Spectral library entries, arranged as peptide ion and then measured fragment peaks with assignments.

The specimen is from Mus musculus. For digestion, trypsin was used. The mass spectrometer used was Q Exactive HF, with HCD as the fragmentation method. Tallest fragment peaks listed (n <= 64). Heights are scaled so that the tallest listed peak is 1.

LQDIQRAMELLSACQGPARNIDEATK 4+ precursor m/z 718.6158
101.07(0.095) <imm. Q> / 102.06(0.081) <imm. E> / 104.05(0.092) <imm. M> / 110.07(0.138) / 120.08(0.300) / 129.10(0.285) <y_1-18> /
130.09(0.162) <y_1-17> / 131.12(0.324) / 136.08(0.170) / 147.11(0.343) <y_1> / 159.08(0.099) <int. SA> / 175.12(0.226) /
183.15(0.127) / 201.12(0.108) <int. LS> / 211.14(0.172) / 215.14(0.106) / 225.12(0.146) <b_2-17> / 242.15(0.356) <b_2> /
248.16(0.239) <y_2> / 251.15(0.097) / 261.16(0.093) / 301.32(0.294) / 319.20(0.135) <y_3> / 357.18(0.158) <b_3> /
440.75(0.089) / 448.24(0.274) <y_4> / 486.73(0.083) / 543.27(0.206) <b_9^2+> / 545.30(0.108) / 586.31(0.152) <y_11^2+> /
599.81(0.076) <b_10^2+> / 600.30(0.108) / 634.32(0.128) / 690.41(0.099) / 701.84(0.141) <y_13^2+> / 702.34(0.173) <y_13^2+ iso1> /
713.36(0.104) / 737.36(0.257) <y_14^2+> / 771.87(0.079) <y_15-18^2+> / 774.43(0.132) / 774.95(0.082) / 780.87(1.000) <y_15^2+> /
801.40(0.142) <y_22^3+> / 804.38(0.119) / 825.44(0.104) <b_7> / 837.42(0.393) <y_16^2+> / 839.10(0.182) <y_23^3+> / 844.39(0.159) /
871.43(0.137) / 877.44(0.908) <y_24^3+> / 893.95(0.132) <y_17^2+> / 914.46(0.169) / 914.78(0.162) / 920.12(0.144) <y_25^3+> /
920.46(0.331) <y_25^3+ iso1> / 957.48(0.124) / 984.50(0.100) / 1018.99(0.107) / 1085.53(0.217) <b_9> / 1092.03(0.079) /
1092.55(0.118) / 1157.57(0.079) / 1193.07(0.084) <y_22-17^2+> / 1198.62(0.121) <b_10>
Certainty: confident

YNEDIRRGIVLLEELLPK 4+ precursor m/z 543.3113
102.06(0.272) <imm. E> / 118.23(0.048) / 119.05(0.053) / 129.10(0.151) <y_1-18> / 136.08(0.494) <imm. Y> / 147.11(0.163) <y_1> /
215.14(0.075) <int. LE-28> / 216.35(0.054) / 216.37(0.110) / 216.39(0.043) / 216.44(0.063) / 226.16(0.168) <y_2-18> /
243.13(0.089) <int. LE> / 244.17(1.000) <y_2> / 244.19(0.077) / 278.11(0.076) <b_2> / 301.31(0.310) / 301.35(0.140) /
354.16(0.072) / 357.25(0.095) <y_3> / 372.17(0.066) / 470.34(0.075) <y_4> / 550.36(0.089) <y_14^3+> / 559.80(0.096) /
581.36(0.056) <y_5-18> / 594.83(0.159) / 599.38(0.131) <y_5> / 608.83(0.511) <b_10^2+> / 651.37(0.365) / 656.86(0.058) <b_11-17^2+> /
665.37(0.862) <b_11^2+> / 669.73(0.122) <y_17^3+> / 707.91(0.127) / 721.91(0.282) <b_12^2+> / 728.42(0.175) <y_6> / 729.44(0.064) /
769.43(0.110) / 786.43(0.294) <b_13^2+> / 825.96(0.100) / 841.49(0.059) <y_7> / 850.95(0.182) <b_14^2+> / 882.48(0.067) /
883.01(0.102)
Certainty: confident

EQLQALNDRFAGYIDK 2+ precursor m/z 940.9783
101.07(0.091) <imm. Q> / 104.60(0.094) / 129.07(0.175) <int. AG> / 129.10(0.274) <y_1-18> / 130.09(0.244) <y_1-17> / 136.08(0.280) <imm. Y> /
147.08(0.154) / 147.11(0.612) <y_1> / 240.10(0.441) <b_2-18> / 241.08(0.099) <b_2-17> / 242.15(0.215) <int. QL> / 244.13(0.123) <y_2-18> /
258.11(0.699) <b_2> / 262.14(1.000) <y_2> / 301.30(0.097) / 301.35(0.088) / 313.19(0.088) <int. LQA> / 325.19(0.144) /
353.18(0.377) <b_3-18> / 371.19(0.215) <b_3> / 375.22(0.428) <y_3> / 481.24(0.147) <b_4-18> / 538.29(0.101) <y_4> / 552.28(0.229) <b_5-18> /
553.27(0.088) / 570.29(0.152) <b_5> / 595.31(0.265) <y_5> / 666.35(0.121) <y_6> / 755.89(0.159) <y_13^2+> / 756.38(0.169) /
763.36(0.102) / 812.42(0.331) <y_14^2+> / 867.94(0.100) / 876.46(0.114) <y_15^2+> / 920.44(0.105) / 920.78(0.108) /
923.46(0.160) / 931.97(0.698) <precursor-18^2+> / 932.47(0.884) <precursor-17^2+> / 935.46(0.095) / 935.81(0.145) / 936.13(0.119) /
969.52(0.276) <y_8> / 1052.48(0.141) / 1068.53(0.092) <b_9> / 1084.54(0.094) <y_9> / 1198.58(0.275) <y_10> / 1236.59(0.108) /
1286.65(0.142) <b_11> / 1311.67(0.250) <y_11> / 1343.66(0.133) <b_12> / 1364.67(0.126) / 1382.71(0.420) <y_12> / 1478.74(0.122) <a_13> /
1488.73(0.098) <b_13-18> / 1493.74(0.099) <y_13-17> / 1506.73(0.198) <b_13> / 1510.77(0.202) <y_13> / 1591.84(0.131) / 1592.81(0.122) /
1619.82(0.194) <b_14> / 1623.87(0.171) <y_14> / 1734.86(0.145) <b_15> / 1735.81(0.141)
Certainty: confident